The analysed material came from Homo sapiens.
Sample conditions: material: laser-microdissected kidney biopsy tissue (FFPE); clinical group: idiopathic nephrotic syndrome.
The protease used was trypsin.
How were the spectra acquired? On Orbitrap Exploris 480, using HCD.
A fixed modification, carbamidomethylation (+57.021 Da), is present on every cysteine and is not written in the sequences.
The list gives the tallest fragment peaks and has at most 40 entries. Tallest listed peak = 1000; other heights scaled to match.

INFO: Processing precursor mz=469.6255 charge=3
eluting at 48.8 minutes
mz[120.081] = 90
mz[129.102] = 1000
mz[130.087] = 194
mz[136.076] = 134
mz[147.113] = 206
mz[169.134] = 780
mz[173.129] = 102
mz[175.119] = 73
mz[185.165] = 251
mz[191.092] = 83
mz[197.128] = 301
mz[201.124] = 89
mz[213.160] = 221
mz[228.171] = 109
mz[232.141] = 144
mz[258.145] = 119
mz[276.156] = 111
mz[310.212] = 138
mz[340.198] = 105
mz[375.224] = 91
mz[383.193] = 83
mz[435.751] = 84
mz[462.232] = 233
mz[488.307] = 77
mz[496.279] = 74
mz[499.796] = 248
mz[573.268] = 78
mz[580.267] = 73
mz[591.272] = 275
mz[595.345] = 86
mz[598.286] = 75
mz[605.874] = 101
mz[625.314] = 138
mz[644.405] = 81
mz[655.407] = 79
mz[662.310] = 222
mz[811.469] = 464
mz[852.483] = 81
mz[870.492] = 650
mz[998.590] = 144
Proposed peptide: PVLVKPEGVLVEK (99%)
Modified residues: none | Bond coverage: 10 of 12 | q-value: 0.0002 | Protein match: Alpha-2-macroglobulin-like protein 1 (A2ML1, A8K2U0) | Residues: 900-912 | Protein's organism: Homo sapiens | Measured neutral mass: 1405.855 Da
Peak identities:
129.102 → y1-H2O
169.134 → a2
870.492 → y8
197.128 → b2
185.165 → int. VL-CO
499.796 → y9²⁺
213.160 → int. VL
147.113 → y1
130.087 → y1-NH3
998.590 → y9
310.212 → b3
258.145 → y2-H2O
276.156 → y2
228.171 → int. VK
605.874 → y11²⁺
375.224 → y3
595.345 → int. PEGVLV
435.751 → y8²⁺
383.193 → int. PEGV
644.405 → y6
852.483 → y8-H2O
655.407 → y12²⁺
488.307 → y4
496.279 → int. PEGVL